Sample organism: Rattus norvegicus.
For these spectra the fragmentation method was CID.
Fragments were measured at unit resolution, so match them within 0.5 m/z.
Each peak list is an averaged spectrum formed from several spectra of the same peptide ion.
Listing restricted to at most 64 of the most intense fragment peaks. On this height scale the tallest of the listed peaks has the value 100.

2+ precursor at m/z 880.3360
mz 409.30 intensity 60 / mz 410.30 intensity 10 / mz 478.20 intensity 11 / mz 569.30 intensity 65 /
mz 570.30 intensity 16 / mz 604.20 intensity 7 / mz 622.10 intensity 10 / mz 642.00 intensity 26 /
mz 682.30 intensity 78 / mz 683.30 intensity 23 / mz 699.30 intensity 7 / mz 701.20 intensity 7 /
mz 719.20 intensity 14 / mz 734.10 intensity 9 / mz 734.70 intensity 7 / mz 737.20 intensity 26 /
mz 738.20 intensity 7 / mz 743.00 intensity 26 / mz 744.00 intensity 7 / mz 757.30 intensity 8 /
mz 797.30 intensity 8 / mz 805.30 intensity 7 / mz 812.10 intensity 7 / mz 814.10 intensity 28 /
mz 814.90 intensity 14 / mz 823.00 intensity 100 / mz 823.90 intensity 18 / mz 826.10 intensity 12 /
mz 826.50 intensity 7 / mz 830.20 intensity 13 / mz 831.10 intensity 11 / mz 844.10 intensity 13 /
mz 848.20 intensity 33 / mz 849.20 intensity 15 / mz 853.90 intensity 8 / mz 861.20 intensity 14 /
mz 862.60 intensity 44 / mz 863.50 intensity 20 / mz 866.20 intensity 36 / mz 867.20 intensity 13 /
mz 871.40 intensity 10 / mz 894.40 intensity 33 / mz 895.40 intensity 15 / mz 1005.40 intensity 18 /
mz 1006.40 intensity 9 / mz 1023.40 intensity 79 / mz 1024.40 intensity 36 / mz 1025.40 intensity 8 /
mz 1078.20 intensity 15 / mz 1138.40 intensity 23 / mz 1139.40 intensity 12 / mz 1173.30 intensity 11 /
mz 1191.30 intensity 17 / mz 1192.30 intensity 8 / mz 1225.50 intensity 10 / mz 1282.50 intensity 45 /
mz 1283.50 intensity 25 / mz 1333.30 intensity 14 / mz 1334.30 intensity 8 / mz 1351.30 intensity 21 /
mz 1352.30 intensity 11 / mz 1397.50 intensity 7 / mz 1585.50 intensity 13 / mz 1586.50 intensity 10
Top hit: DC(cam)SDGSDEPDLC(cam)PHR - high, 99%
Chemical formula: C67H102N22O30S2
Theoretical neutral mass: 1758.6574 Da
Intensity explained: 79%
Backbone bonds with an ion: 13 of 14
Taxon: Rattus norvegicus
Assigned peaks:
409.30: y3
569.30: y4
682.30: y5
797.30: y6
894.40: y7
1023.40: y8
1138.40: y9
1225.50: y10
1282.50: y11
642.00: y11 2+
1397.50: y12
699.30: y12 2+
743.00: y13 2+
823.00: y14 2+
478.20: b4
622.10: b6
737.20: b7
866.20: b8
1078.20: b10
1191.30: b11
1351.30: b12
1585.50: b14
1005.40: y8-H2O
719.20: b7-H2O
848.20: b8-H2O
1173.30: b11-H2O
1333.30: b12-H2O
871.40: p-H2O 2+
410.30: y3 isotope
570.30: y4 isotope
683.30: y5 isotope
738.20: b7 isotope
849.20: b8-H2O isotope
867.20: b8 isotope
895.40: y7 isotope
1024.40: y8 isotope
1139.40: y9 isotope
1192.30: b11 isotope
1283.50: y11 isotope
1334.30: b12-H2O isotope
1352.30: b12 isotope
1586.50: b14 isotope